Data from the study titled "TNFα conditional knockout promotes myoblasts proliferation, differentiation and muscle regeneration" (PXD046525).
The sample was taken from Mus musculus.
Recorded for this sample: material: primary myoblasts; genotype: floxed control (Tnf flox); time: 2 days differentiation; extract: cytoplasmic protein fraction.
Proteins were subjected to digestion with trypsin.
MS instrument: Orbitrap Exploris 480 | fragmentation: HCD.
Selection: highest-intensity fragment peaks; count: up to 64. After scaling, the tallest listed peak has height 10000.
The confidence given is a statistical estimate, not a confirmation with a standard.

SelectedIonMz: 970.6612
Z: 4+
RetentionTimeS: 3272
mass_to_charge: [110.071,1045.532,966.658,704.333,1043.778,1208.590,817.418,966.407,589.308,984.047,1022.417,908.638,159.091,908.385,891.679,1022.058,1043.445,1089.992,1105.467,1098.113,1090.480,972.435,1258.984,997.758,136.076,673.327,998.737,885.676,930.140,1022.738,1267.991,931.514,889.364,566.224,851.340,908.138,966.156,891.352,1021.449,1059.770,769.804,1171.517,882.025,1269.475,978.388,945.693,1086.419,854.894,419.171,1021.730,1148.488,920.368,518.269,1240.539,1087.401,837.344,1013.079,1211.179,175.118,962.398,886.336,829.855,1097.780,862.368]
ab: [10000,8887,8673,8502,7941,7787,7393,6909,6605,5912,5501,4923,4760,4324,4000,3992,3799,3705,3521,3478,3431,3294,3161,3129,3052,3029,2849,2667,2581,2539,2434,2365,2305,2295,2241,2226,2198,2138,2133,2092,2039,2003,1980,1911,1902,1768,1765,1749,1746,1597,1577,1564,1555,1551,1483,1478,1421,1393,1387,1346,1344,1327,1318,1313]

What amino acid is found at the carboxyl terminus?
Arginine [R].

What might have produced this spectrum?
YSWEWHSC[Carbamidomethyl]HQHYHSMDEFSHYDLLDANTQR
Probability correct: 99%

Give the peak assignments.
110.071 -> imm H, 1045.532 -> y9, 966.658 -> precursor-NH3⁴⁺ 13C, 704.333 -> y6, 1043.778 -> y25³⁺ 13C, 1208.590 -> y10, 817.418 -> y7, 966.407 -> precursor-NH3⁴⁺, 589.308 -> y5, 984.047 -> b22³⁺, 908.638 -> y28⁴⁺ 13C2, 159.091 -> imm W, 908.385 -> y28⁴⁺ 13C, 891.679 -> b20³⁺ 13C, 1022.058 -> b23³⁺ 13C, 1043.445 -> y25³⁺, 1089.992 -> y18²⁺, 1105.467 -> y26³⁺, 1098.113 -> b25³⁺ 13C, 1258.984 -> b19-H2O²⁺, 997.758 -> y24³⁺, 136.076 -> imm Y, 673.327 -> y11²⁺, 1267.991 -> b19²⁺, 889.364 -> b6, 566.224 -> b4, 851.340 -> b12²⁺, 908.138 -> y28⁴⁺, 966.156 -> precursor-H2O⁴⁺, 891.352 -> b20³⁺, 1021.449 -> y17²⁺, 769.804 -> b11²⁺, 1171.517 -> y19²⁺, 945.693 -> b21³⁺, 1086.419 -> b16²⁺, 854.894 -> y14²⁺, 419.171 -> b3-H2O, 1021.730 -> b23³⁺, 1148.488 -> y27³⁺, 518.269 -> y4, 175.118 -> y1, 1097.780 -> b25³⁺